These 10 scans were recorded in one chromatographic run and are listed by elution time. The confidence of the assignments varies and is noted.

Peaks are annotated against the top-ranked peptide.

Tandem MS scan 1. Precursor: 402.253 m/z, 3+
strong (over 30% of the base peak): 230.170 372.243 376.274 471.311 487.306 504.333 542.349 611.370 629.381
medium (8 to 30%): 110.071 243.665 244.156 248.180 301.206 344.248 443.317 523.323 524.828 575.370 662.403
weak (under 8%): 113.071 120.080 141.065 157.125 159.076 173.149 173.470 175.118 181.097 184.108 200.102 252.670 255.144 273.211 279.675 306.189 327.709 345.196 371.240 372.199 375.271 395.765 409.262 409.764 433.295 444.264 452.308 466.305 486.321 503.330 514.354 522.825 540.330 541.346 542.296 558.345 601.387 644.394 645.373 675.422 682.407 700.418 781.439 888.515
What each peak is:
141.065	int. AS-H2O
159.076	int. AS
200.102	int. AQ
230.170	whole tag
244.156	y2-NH3++
252.670	y2++
273.211	a1
279.675	y3-NH3++
301.206	b1
344.248	a2
372.243	b2
376.274	y1
443.317	a3
471.311	b3
486.321	y2-H2O
487.306	y2-NH3
504.333	y2
514.354	a4
542.349	b4
558.345	y3-NH3
575.370	y3
601.387	a5
611.370	b5-H2O
629.381	b5
644.394	y4-H2O
645.373	y4-NH3
662.403	y4
682.407	b6-H2O
700.418	b6
First choice: [TMT6plex]-AAVASAQK[TMT6plex] picked at isotope +1
Probability correct: 0.99
Calculated monoisotopic mass: 1202.7389 Da; Protein's organism: Chaetomium thermophilum; Order not fixed by the main ion series: none

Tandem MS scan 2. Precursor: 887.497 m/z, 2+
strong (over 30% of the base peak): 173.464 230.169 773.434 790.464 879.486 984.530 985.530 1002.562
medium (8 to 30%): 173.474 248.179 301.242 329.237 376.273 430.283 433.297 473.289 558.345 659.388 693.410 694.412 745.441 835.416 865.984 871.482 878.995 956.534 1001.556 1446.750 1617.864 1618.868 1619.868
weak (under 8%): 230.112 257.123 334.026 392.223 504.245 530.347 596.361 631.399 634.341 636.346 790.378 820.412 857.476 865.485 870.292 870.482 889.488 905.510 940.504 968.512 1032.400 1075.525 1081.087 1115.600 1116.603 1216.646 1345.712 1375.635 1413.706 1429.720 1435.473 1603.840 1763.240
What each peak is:
230.112	int. TQ
230.169	whole tag
301.242	a1
329.237	b1
376.273	y1
430.283	b2
433.297	y2
530.347	a3
558.345	b3
596.361	y3
631.399	a4
659.388	b4
693.410	y4
745.441	a5
773.434	b5
790.464	y5
870.482	b6
878.995	parent-NH3++
956.534	a7
984.530	b7
1001.556	y7
1115.600	y8
1116.603	y8 isotope
1216.646	y9
First choice: [TMT6plex]-VTQTNPNPPYGK[TMT6plex]
Probability correct: 0.99
Calculated monoisotopic mass: 1772.9827 Da; Protein's organism: Chaetomium thermophilum; Order not fixed by the main ion series: none

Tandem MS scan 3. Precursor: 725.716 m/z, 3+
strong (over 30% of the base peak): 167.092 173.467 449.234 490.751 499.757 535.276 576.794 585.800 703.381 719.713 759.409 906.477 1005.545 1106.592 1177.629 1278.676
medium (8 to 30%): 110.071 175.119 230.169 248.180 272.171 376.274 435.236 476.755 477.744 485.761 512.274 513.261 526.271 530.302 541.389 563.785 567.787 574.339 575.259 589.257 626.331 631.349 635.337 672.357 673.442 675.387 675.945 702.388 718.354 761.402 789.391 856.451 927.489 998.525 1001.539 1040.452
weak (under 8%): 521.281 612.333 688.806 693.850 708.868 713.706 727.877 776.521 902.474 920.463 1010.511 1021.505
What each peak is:
110.071	immonium H
175.119	y1
230.169	whole tag
449.234	b6++
490.751	b7-H2O++
499.757	b7++
526.271	b8-H2O++
530.302	y5
535.276	b8++
574.339	b4
576.794	b9-H2O++
585.800	b9++
626.331	b10-H2O++
631.349	y6
635.337	b10++
675.387	a5
702.388	y7
703.381	b5
708.868	b11++
719.713	parent-H2O+++
727.877	y14-H2O++
759.409	y8
906.477	y9
1005.545	y10
1106.592	y11
1177.629	y12
1278.676	y13
First choice: [TMT6plex]-SSLGEH[Carbamidomethyl]TATVFGATGQLGR
Probability correct: 0.90
Calculated monoisotopic mass: 2174.1283 Da; Protein's organism: Chaetomium thermophilum; Order not fixed by the main ion series: S1-G4, G15-G18

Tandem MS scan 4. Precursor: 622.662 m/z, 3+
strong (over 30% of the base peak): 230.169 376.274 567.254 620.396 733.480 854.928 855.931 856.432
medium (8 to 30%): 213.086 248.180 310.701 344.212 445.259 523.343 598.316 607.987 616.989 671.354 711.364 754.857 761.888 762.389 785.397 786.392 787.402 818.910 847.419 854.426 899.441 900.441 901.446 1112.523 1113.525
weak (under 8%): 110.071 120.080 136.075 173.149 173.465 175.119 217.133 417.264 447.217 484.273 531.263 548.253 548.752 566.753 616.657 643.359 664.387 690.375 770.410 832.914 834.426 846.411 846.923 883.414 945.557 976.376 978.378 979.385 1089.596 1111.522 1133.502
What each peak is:
120.080	immonium F
230.169	whole tag
310.701	y3++
344.212	b1
376.274	y1
417.264	a2
445.259	b2
484.273	y6++
523.343	y2
598.316	y8++
616.657	parent-H2O+++
616.989	parent-NH3+++
620.396	y3
643.359	a4
671.354	b4
711.364	y10++
733.480	y4
761.888	y11++
762.389	y11++ isotope
785.397	b5
899.441	b6
1133.502	b8
First choice: [TMT6plex]-NTPENNPDIPFK[TMT6plex], carrying a sodium ion in place of a proton (+21.982 Da) at an undetermined site
Probability correct: 0.90
Protein's organism: Chaetomium thermophilum

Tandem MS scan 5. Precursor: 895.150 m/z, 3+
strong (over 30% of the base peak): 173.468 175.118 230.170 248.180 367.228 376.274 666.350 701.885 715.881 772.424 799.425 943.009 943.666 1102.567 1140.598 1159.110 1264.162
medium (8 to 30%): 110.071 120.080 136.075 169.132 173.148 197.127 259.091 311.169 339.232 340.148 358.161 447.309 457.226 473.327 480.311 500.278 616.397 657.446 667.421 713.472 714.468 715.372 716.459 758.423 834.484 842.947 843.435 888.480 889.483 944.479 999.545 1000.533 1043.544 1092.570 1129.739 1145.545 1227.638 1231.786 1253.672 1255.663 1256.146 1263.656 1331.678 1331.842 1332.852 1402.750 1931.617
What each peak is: none
First choice: no confident match

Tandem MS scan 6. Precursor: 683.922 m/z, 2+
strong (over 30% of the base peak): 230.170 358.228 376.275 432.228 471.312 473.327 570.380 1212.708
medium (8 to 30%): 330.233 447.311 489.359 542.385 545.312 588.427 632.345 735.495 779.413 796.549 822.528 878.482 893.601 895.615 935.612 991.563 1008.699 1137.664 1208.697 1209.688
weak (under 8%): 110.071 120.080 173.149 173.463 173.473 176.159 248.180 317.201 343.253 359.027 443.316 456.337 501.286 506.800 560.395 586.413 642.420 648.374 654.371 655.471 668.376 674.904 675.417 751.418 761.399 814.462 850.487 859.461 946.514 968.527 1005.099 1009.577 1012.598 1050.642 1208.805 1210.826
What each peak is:
120.080	immonium F
230.170	whole tag
317.201	b1
376.275	y1
432.228	b2
489.359	y2
545.312	b3
588.427	y3
632.345	b4
735.495	y4
751.418	a5
761.399	b5-H2O
779.413	b5
822.528	y5
850.487	a6
878.482	b6
935.612	y6
991.563	b7
1050.642	y7
First choice: [TMT6plex]-SN[Deamidated]LSFVLK[TMT6plex]
Probability correct: 0.99
Calculated monoisotopic mass: 1365.8273 Da; Protein's organism: Chaetomium thermophilum; Order not fixed by the main ion series: none

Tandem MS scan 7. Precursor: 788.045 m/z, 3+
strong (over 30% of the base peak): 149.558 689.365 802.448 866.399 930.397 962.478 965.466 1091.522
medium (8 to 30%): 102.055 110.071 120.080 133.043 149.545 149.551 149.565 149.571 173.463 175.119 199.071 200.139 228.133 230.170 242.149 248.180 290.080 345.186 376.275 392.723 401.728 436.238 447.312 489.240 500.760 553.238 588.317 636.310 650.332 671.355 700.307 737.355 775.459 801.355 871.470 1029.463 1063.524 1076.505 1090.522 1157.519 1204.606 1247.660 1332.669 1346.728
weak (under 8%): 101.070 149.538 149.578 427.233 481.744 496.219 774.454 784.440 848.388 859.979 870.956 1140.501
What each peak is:
101.070	immonium Q
102.055	immonium E
120.080	immonium F
133.043	immonium C(cam)
175.119	y1
200.139	int. QV-CO
228.133	int. QV
230.170	whole tag
242.149	int. LQ
290.080	int. C[Carbamidomethyl]E
345.186	y3-CH4SO
489.240	y5-CH4SO
496.219	y4
553.238	y5
588.317	b4
636.310	y6-CH4SO
671.355	b5-H2O
689.365	b5
700.307	y6
737.355	y7-CH4SO
774.454	a6
775.459	a6 isotope
784.440	b6-H2O
801.355	y7
802.448	b6
866.399	y8-CH4SO
930.397	y8
962.478	b7
965.466	y9-CH4SO
1029.463	y9
1063.524	a8
1091.522	b8
1140.501	y10-NH3
1157.519	y10
1204.606	b9
1332.669	b10
First choice: [TMT6plex]-AATDTLC[Carbamidomethyl]ELQVETFGSM[Oxidation]SR picked at isotope +1
Probability correct: 0.99
Calculated monoisotopic mass: 2360.1191 Da; Protein's organism: Chaetomium thermophilum; Order not fixed by the main ion series: A1-D4, S16-S18

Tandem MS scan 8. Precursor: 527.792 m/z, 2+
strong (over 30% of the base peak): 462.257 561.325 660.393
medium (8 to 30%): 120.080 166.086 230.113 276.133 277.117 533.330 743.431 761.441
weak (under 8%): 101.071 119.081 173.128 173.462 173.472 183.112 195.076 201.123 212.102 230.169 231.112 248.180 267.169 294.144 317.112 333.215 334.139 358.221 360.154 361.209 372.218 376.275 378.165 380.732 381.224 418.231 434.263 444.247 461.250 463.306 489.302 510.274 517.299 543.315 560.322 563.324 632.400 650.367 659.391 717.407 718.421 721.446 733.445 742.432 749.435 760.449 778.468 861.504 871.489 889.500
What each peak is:
101.071	immonium Q
120.080	immonium F
166.086	y1
173.128	int. TV-CO
183.112	int. TV-H2O
201.123	int. TV
212.102	int. TQ-H2O
230.113	int. TQ
230.169	whole tag
276.133	y2-H2O
277.117	y2-NH3
294.144	y2
333.215	a1
361.209	b1
378.165	y3-NH3
434.263	a2
444.247	b2-H2O
462.257	b2
533.330	a3
543.315	b3-H2O
561.325	b3
632.400	a4
660.393	b4
733.445	a5
743.431	b5-H2O
761.441	b5
861.504	a6
871.489	b6-H2O
889.500	b6
First choice: [TMT6plex]-MTVVTQF
Probability correct: 0.99
Calculated monoisotopic mass: 1053.5732 Da; Protein's organism: Chaetomium thermophilum; Order not fixed by the main ion series: none

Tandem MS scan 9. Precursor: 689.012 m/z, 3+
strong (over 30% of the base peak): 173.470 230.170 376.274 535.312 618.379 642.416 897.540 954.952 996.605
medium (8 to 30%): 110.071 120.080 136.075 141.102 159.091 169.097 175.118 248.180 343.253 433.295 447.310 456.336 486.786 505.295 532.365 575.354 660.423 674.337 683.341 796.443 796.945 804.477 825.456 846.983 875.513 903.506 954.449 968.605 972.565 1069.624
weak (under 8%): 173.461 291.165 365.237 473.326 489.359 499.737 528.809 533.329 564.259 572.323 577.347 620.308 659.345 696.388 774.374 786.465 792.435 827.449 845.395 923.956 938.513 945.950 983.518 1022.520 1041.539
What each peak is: none
First choice: no confident match

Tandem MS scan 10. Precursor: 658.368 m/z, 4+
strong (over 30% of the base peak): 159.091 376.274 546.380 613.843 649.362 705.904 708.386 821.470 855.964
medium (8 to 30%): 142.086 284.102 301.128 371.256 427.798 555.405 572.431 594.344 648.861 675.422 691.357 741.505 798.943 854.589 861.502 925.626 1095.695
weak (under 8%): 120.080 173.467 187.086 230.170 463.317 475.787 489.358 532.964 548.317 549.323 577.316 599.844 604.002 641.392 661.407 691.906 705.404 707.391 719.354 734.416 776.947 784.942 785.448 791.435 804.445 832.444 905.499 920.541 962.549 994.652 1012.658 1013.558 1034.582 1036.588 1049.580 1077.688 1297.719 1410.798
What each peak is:
120.080	immonium F
159.091	immonium W
230.170	whole tag
301.128	int. WN
376.274	y1
475.787	b4++
549.323	b5++
577.316	y2-NH3
594.344	y2
613.843	b6++
649.362	b7++
691.357	y3-NH3
705.904	b8++
708.386	y3
798.943	b9++
804.445	y4-NH3
821.470	y4
832.444	y11-NH3++
855.964	b10++
905.499	b11++
920.541	y5
1034.582	y6
1297.719	b7
1410.798	b8
First choice: [TMT6plex]-K[TMT6plex]AEYFEAIWNVINW[Dioxidation]K[TMT6plex]
Probability correct: 0.90
Calculated monoisotopic mass: 2629.4513 Da; Protein's organism: Chaetomium thermophilum; Order not fixed by the main ion series: K1-Y4

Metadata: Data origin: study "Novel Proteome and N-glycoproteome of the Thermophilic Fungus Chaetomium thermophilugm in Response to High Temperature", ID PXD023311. Origin (species): Thermochaetoides thermophila. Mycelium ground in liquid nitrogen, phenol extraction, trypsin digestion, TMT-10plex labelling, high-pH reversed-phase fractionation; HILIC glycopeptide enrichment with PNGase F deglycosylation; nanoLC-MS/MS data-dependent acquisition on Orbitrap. Conditions of this sample: strain: CGMCC 3.17990; material: mycelium; medium: CCM medium; time: 3 days growth; temperature: 30, 50 and 55 °C mixed in one TMT set; fraction: 14. The protein sample was treated with trypsin for digestion. Measured on Q Exactive Plus (HCD).